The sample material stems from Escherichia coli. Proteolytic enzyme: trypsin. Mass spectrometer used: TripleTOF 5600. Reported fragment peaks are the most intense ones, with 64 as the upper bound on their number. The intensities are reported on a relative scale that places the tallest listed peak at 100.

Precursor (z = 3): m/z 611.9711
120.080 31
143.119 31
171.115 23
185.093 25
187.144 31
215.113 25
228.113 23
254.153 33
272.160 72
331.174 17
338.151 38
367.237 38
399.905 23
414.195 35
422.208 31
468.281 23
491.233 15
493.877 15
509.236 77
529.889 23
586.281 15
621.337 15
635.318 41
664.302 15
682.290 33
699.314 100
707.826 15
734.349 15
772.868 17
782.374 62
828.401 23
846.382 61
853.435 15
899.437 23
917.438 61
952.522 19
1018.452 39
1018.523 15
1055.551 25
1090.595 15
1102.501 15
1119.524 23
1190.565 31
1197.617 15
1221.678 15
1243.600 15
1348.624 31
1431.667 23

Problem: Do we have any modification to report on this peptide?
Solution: Yes, the following: oxidation to kynurenine on W13 and oxidation on M16.

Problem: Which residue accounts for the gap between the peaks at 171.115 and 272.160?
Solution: It works out to 101.045, which fits threonine (T) (residue mass 101.048).

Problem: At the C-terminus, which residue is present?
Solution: Lysine, symbol K.

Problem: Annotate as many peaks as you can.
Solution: y4 422.208 | y5 509.236 | y6 699.314 | y7 846.382 | y9 1018.452 | y10 1119.524 | y11 1190.565 | y13 1348.624 | b2 171.115 | b3 272.160 | y5-H2O 491.233 | y6-CH4SO 635.318 | y6-NH3 682.290 | y10-NH3 1102.501 | y12-H2O 1243.600 | y14-H2O 1431.667 | y15-H2O²⁺ 772.868 | b3-H2O 254.153 | b4-H2O 367.237 | b5-H2O 468.281 | a2 143.119 | FW(+3.99) internal 338.151 | imm. F 120.080

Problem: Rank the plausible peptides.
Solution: GITITSAATTAFW(+3.99)SGM(+15.99)AK
Confidence in the match: strong
Other candidates: none

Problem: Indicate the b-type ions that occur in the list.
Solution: b2 and b3.

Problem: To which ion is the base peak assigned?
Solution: m/z: 699.314 | Ion: y6 | Description: the last 6 residues (WSGMAK), charge 1+